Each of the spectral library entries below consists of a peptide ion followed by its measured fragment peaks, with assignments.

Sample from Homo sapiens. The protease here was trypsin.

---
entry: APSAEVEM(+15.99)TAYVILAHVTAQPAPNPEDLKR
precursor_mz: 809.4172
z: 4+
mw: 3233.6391
ions:
  101.071: 26  # imm. Q
  110.070: 18  # imm. H
  120.079: 14
  125.069: 14
  127.086: 9
  136.076: 20  # imm. Y
  138.056: 12
  141.100: 19  # a2
  167.082: 13  # internal PS-H2O
  168.058: 9
  169.096: 11  # b2
  173.090: 7  # internal TA
  175.114: 9  # y1
  181.102: 9
  185.091: 9  # internal PS
  200.104: 13
  201.121: 9  # internal VT
  204.087: 9
  212.102: 38  # internal PN
  227.098: 9
  228.100: 9
  256.125: 8  # b3
  266.149: 9  # internal PAP
  268.157: 9
  277.087: 18
  283.135: 9
  292.106: 9
  297.157: 9
  308.171: 9  # internal AHV
  309.148: 13  # b4-H2O
  327.179: 9
  379.215: 12  # y6^2
  385.180: 9
  387.176: 9
  389.220: 9
  416.293: 14  # y3
  421.250: 9  # internal LAHV
  431.154: 9
  436.231: 9  # y7^2
  456.204: 9  # b5
  466.705: 9
  476.244: 11  # y8-NH3^2
  479.710: 9
  484.761: 47  # y8^2
  493.212: 7
  527.283: 18
  555.281: 11  # b6
  568.811: 9  # y10^2
  569.304: 9
  570.230: 9
  584.263: 12
  608.312: 10
  613.281: 9  # internal PSAEVE
  627.982: 9
  633.283: 9
  649.281: 9
  660.355: 14  # y5
  684.332: 23  # b7
  689.827: 14
  716.456: 9
  718.873: 9  # y13^2
  721.394: 16
  721.411: 9
  745.081: 9
  746.378: 14
  757.417: 41  # y6
  768.406: 16  # y14^2
  777.374: 11
  779.380: 11
  799.336: 9
  834.475: 11
  850.408: 11  # b16^2
  851.424: 21
  871.456: 13  # y7
  899.947: 16  # b17^2
  941.475: 11  # b18-H2O^2
  950.483: 11  # b18^2
  950.991: 21  # b18^2 isotope
  968.455: 11
  968.513: 100  # y8
  976.982: 26  # b19-H2O^2
  985.433: 11  # b10-H2O
  985.536: 8  # y18^2
  986.507: 9
  995.024: 9
  1003.424: 11  # b10
  1018.042: 11
  1035.063: 11  # y19^2
  1036.027: 11
  1039.537: 9  # y9
  1041.012: 11  # b20-H2O^2
  1041.537: 13
  1050.030: 31  # b20^2
  1050.513: 16
  1097.584: 11
  1136.598: 14  # y10
  1166.500: 11  # b11
  1266.578: 11
  1544.757: 11  # b15-H2O
Confidence: secure